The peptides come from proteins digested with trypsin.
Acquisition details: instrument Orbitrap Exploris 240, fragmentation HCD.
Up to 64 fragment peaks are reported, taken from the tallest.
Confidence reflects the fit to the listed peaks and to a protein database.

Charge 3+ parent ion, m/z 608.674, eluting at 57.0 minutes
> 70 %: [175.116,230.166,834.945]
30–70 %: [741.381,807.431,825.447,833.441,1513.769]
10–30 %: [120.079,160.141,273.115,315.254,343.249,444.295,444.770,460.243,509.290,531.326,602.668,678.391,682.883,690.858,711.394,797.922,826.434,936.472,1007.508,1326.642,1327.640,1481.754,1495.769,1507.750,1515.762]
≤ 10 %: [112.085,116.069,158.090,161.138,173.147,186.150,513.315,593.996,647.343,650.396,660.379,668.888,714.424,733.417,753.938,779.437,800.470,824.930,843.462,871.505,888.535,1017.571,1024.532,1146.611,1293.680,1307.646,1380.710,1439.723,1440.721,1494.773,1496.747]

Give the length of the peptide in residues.
Residue count: 12.

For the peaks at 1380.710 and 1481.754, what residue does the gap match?
A residue mass of 101.048, that of threonine (T), matches the observed gap of 101.044.

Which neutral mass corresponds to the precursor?
(m/z − 1.00728) × 3 = 1823.000 Da.

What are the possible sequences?
1. (+229.16)-ITSFEEAK(+229.16)GLDR - very high

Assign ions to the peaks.
112.09 Imm-R-NH3; 120.08 Imm-F; 158.09 y1-NH3; 175.12 y1; 230.17 cleaved tag; 273.12 y2-NH3; 315.25 a1; 343.25 b1; 444.30 b2; 444.77 y6^2+; 460.24 y4; 509.29 y7^2+; 513.32 b3-H2O; 531.33 b3; 602.67 p-H2O^3+; 647.34 y9^2+; 650.40 a4; 660.38 b4-H2O; 678.39 b4; 682.88 b8^2+; 690.86 y10^2+; 711.39 b9^2+; 741.38 y11^2+; 779.44 a5; 800.47 y5-NH3; 807.43 b5; 825.45 b11^2+; 871.51 y6-NH3; 888.54 y6; 936.47 b6; 1007.51 b7; 1017.57 y7; 1146.61 y8; 1293.68 y9; 1380.71 y10; 1481.75 y11

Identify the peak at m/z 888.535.
Assignment for m/z 888.535: y6, i.e. the last 6 residues (AKGLDR), charge 1+.

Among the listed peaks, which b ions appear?
b1, b2, b3, b4, b5, b6, b7, b8, b9 and b11.

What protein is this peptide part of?
Protein phosphatase 3 catalytic subunit alpha (Ppp3ca, P63328), residues 467 to 478.

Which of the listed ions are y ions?
y1, y4, y6, y7, y8, y9, y10 and y11.